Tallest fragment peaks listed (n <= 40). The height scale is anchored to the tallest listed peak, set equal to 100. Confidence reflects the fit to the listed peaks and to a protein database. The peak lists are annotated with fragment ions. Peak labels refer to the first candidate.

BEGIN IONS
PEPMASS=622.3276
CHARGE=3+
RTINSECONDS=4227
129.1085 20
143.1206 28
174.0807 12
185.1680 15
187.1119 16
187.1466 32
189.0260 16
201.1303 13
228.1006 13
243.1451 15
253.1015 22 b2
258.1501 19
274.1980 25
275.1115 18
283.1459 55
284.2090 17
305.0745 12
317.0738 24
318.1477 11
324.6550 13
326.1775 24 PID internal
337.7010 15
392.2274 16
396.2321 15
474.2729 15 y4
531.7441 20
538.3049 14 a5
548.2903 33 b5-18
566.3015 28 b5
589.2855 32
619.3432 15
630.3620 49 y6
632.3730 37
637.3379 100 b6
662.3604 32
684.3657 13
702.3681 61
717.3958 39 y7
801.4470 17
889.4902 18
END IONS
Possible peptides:
  DHITVAPIDDASGVAEVR (confidence 0.90)
PTMs: none
Theoretical neutral mass: 1863.9327 Da
Error: +15.2 ppm
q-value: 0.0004
Measured neutral mass: 1863.961 Da
Order not shown by the fragments: D1-H2, I3-V5, P7-A11, G13-V14, A15-R18

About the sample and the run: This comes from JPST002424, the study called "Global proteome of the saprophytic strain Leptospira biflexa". Cleavage enzyme: trypsin. MS/MS acquired on Q Exactive.